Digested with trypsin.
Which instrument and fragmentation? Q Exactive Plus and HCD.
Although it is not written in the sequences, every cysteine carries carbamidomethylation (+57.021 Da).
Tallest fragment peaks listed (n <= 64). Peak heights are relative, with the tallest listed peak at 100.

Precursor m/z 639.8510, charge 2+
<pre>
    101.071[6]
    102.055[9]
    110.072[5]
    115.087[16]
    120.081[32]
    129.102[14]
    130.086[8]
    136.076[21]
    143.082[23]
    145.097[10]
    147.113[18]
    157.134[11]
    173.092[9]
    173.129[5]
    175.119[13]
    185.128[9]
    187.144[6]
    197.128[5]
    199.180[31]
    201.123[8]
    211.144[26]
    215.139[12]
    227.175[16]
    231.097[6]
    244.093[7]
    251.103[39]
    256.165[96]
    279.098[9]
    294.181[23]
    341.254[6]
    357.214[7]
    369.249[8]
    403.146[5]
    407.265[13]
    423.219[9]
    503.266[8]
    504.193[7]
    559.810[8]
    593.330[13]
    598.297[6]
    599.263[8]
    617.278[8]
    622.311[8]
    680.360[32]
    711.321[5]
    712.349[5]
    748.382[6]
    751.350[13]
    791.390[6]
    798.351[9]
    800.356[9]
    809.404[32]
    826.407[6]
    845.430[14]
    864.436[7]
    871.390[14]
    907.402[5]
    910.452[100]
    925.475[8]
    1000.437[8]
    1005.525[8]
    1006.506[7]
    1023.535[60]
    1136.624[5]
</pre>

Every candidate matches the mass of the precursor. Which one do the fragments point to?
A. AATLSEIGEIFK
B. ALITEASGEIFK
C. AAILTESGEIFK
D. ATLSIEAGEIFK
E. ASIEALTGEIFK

Answer: C
Matched b and y ions: 7 for A, 6 for B, 12 for C, 5 for D and 4 for E.

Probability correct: 99%
Annotated peaks:
ion	m/z
Imm-E	102.055
a2	115.087
Imm-F	120.081
y1-H2O	129.102
y1-NH3	130.086
b2	143.082
y1	147.113
internal AI-CO	157.134
internal AI	185.128
internal LT-CO	187.144
internal LT-H2O	197.128
internal IL-CO	199.180
internal LT	215.139
internal IL	227.175
internal TE	231.097
b3	256.165
y2	294.181
a4	341.254
b4	369.249
internal ESGE	403.146
y3	407.265
y9-H2O^2+	503.266
y10-H2O^2+	559.810
y5	593.330
y6	680.360
y7-H2O	791.390
y7	809.404
y8	910.452
y9-H2O	1005.525
y9-NH3	1006.506
y9	1023.535
y10	1136.624